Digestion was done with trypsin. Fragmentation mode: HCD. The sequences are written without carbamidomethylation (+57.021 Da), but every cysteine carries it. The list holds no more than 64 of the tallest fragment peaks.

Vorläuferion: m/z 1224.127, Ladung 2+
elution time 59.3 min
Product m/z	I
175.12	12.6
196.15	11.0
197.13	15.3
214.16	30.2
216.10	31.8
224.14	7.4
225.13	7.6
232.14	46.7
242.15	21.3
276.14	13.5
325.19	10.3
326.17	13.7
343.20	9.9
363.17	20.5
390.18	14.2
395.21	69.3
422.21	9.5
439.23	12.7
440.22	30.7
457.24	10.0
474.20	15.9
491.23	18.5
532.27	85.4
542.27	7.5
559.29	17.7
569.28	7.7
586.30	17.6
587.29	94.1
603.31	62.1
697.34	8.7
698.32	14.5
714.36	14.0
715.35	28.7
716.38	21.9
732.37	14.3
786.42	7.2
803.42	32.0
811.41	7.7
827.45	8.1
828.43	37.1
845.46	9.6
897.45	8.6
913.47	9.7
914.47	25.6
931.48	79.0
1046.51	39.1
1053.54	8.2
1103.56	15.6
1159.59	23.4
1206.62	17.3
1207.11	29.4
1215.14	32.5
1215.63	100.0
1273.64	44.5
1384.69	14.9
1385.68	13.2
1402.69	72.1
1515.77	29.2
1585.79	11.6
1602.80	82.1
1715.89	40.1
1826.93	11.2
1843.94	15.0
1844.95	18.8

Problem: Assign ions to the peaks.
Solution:
175.12,y1
232.14,y2
395.21,y3
532.27,y4
603.31,y5
716.38,y6
803.42,y7
931.48,y8
1046.51,y9
1159.59,y10
1273.64,y11
1402.69,y12
1515.77,y13
1602.80,y14
1715.89,y15
1843.94,y16
1103.56,y19^2
242.15,b2
343.20,b3
457.24,b4
732.37,b6
845.46,b7
1844.95,b16
913.47,y8-H2O
1585.79,y14-NH3
224.14,b2-H2O
225.13,b2-NH3
325.19,b3-H2O
326.17,b3-NH3
439.23,b4-H2O
440.22,b4-NH3
586.30,b5-H2O
587.29,b5-NH3
714.36,b6-H2O
715.35,b6-NH3
827.45,b7-H2O
828.43,b7-NH3
1826.93,b16-H2O
214.16,a2
1215.63,precursor-NH3^2
216.10,internal-TN
276.14,internal-FQ
363.17,internal-TNF
390.18,internal-NFQ
491.23,internal-TNFQ

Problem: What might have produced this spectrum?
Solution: QITNFQLSIENLDQSLAHYGR
Confidence: high, 99%

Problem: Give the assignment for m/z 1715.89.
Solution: At m/z 1715.89: y15, corresponding to the last 15 residues (LSIENLDQSLAHYGR), charge 1+.

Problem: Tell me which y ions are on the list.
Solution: y1, y2, y3, y4, y5, y6, y7, y8, y9, y10, y11, y12, y13, y14, y15, y16 and y19.

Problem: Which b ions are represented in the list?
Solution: b2, b3, b4, b6, b7 and b16.

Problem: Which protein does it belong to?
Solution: Proto-oncogene vav (VAV1, P15498), residues 382 to 402.